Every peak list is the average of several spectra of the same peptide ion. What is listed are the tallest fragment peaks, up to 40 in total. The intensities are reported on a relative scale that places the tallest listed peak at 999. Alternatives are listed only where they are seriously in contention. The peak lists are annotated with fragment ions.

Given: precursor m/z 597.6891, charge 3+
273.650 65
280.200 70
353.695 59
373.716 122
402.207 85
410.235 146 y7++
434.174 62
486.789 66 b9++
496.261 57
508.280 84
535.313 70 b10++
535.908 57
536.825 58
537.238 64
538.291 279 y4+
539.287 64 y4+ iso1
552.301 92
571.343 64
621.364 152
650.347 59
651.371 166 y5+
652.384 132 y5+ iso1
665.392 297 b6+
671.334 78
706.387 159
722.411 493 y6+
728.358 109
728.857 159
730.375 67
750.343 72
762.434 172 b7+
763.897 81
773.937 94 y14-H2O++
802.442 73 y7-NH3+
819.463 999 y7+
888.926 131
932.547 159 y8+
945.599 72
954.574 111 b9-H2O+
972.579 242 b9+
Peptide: LLLSHTPPLPALSLYR, 90%
Calculated mass: 1790.0454 Da | Bonds covered: 7 of 15

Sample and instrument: The sample comes from Zea mays. Ion dissociation was performed by CID.